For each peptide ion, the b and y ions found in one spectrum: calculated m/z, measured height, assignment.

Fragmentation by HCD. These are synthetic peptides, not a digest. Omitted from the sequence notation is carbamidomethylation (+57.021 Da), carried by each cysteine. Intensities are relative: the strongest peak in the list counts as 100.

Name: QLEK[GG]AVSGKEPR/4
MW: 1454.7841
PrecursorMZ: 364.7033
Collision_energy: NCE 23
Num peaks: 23
175.119 2 y1
225.126 11 y6+++
242.150 4 b2
258.149 4 y7+++
265.158 4 y4++
272.172 44 y2
281.828 1 y8+++
293.669 11 y5++
337.185 100 y6++
362.540 15 y9+++
371.193 3 b3
386.719 58 y7++
401.214 11 y3
405.554 7 y10+++
422.238 66 y8++
443.249 11 y11+++
464.248 2 b8++
529.309 4 y4
543.307 6 y9++
586.331 9 y5
607.828 2 y10++
673.363 19 y6
772.431 1 y7

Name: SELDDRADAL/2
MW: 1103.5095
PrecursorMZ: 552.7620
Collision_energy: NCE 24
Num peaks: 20
132.102 20 y1
203.139 17 y2
217.082 100 b2
318.166 2 y3
330.166 13 b3
389.203 1 y4
444.725 23 y8++
451.696 9 b8++
487.215 22 b9++
509.246 3 y9++
545.304 5 y5
560.220 1 b5
660.331 16 y6
716.321 3 b6
775.358 57 y7
787.358 6 b7
888.442 98 y8
902.385 21 b8
973.422 30 b9
1017.485 1 y9

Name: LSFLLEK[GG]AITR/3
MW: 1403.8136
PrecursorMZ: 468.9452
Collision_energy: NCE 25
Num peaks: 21
175.119 11 y1
201.123 43 b2
276.167 34 y2
348.192 34 b3
351.716 28 y5++
389.251 45 y3
416.238 23 y6++
460.288 70 y4
461.276 27 b4
472.780 67 y7++
473.274 31 b7++
529.322 48 y8++
574.360 12 b5
602.856 96 y9++
646.372 100 y10++
702.426 35 y5
831.468 49 y6
944.552 51 y7
945.540 22 b7
1016.578 7 b8
1057.636 9 y8

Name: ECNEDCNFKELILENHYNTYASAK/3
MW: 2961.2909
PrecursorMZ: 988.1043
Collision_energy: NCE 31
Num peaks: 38
147.113 66 y1
218.150 51 y2
290.081 68 b2
305.182 87 y3
376.219 42 y4
404.123 18 b3
527.751 35 y9++
533.166 8 b4
539.282 31 y5
584.773 31 y10++
640.330 26 y6
648.193 6 b5
649.294 20 y11++
663.740 17 b10++
705.836 35 y12++
720.282 14 b11++
754.373 70 y7
762.378 15 y13++
818.920 14 y14++
883.441 18 y15++
917.436 100 y8
947.489 17 y16++
1021.023 6 y17++
1023.438 8 b16++
1054.495 32 y9
1078.045 8 y18++
1158.060 10 y19++
1168.538 44 y10
1215.573 17 y20++
1280.095 7 y21++
1297.581 40 y11
1326.473 8 b10
1337.116 17 y22++
1410.665 53 y12
1439.557 14 b11
1523.749 16 y13
1636.833 8 y14
1765.875 10 y15

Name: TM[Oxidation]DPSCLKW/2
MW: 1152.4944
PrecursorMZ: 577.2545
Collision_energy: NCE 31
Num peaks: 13
205.097 14 y1
249.090 40 b2
333.192 31 y2
364.117 37 b3
395.699 8 y6++
446.276 5 y3
606.307 8 y4
693.339 10 y5
708.233 8 b6
790.392 100 y6
821.317 14 b7
905.419 65 y7
1052.454 3 y8

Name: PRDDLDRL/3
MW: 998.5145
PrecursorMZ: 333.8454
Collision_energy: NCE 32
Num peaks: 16
127.584 3 b2++
132.102 2 y1
185.098 28 b3++
242.611 62 b4++
254.161 23 b2
288.203 44 y2
316.174 1 y5++
369.188 26 b3
403.230 100 y3
451.738 14 y7++
484.215 70 b4
516.314 19 y4
597.299 2 b5
631.341 4 y5
712.326 2 b6
746.368 3 y6

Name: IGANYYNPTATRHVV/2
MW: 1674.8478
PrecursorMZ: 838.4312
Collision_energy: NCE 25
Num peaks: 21
171.113 3 b2
242.150 3 b3
354.214 5 y3
356.193 12 b4
510.315 9 y4
519.256 14 b5
611.362 18 y5
660.838 6 y11++
682.320 9 b6
717.860 15 y12++
730.357 43 b13++
753.378 17 y13++
779.892 80 b14++
781.889 23 y14++
783.447 5 y7
796.362 14 b7
880.500 100 y8
994.543 63 y9
1157.606 41 y10
1320.670 14 y11
1322.649 6 b12

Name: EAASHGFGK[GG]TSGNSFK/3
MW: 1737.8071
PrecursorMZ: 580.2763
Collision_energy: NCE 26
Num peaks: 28
147.113 7 y1
201.087 9 b2
272.124 3 b3
294.181 4 y2
370.682 7 y7++
381.213 4 y3
491.751 21 y8++
495.256 3 y4
500.236 11 b9++
520.262 16 y9++
550.760 4 b10++
552.278 27 y5
593.796 3 y10++
594.276 3 b11++
622.307 9 y11++
639.310 70 y6
690.836 12 y12++
700.305 7 b7
723.324 3 b14++
734.352 14 y13++
740.357 100 y7
757.326 16 b8
769.871 56 y14++
796.858 2 b15++
805.390 12 y15++
999.464 2 b9
1039.517 3 y9
1243.607 2 y11

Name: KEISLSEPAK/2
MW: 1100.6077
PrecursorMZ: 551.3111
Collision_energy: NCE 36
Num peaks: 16
147.113 22 y1
218.150 12 y2
258.145 10 b2
315.203 100 y3
371.229 10 b3
444.245 6 y4
458.261 3 b4
531.277 18 y5
571.345 5 b5
644.361 10 y6
658.377 2 b6
731.393 42 y7
787.420 13 b7
844.477 46 y8
955.509 8 b9
973.520 30 y9

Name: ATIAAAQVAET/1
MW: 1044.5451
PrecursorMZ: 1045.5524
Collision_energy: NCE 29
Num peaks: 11
173.092 8 b2
286.176 31 b3
357.213 86 b4
419.214 8 y4
428.250 95 b5
499.287 75 b6
547.272 25 y5
627.346 100 b7
726.414 100 b8
797.452 36 b9
926.494 19 b10

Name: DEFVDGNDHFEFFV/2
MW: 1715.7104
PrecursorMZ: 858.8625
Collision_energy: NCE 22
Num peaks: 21
118.086 6 y1
245.077 50 b2
265.155 100 y2
392.145 70 b3
412.223 17 y3
491.214 27 b4
606.241 11 b5
653.255 13 b11++
663.293 4 y11++
726.789 48 b12++
736.828 25 y12++
800.323 43 b13++
940.420 5 y7
1111.484 23 y9
1176.459 6 b10
1226.511 58 y10
1305.502 37 b11
1325.580 24 y11
1452.570 68 b12
1472.648 5 y12
1599.639 6 b13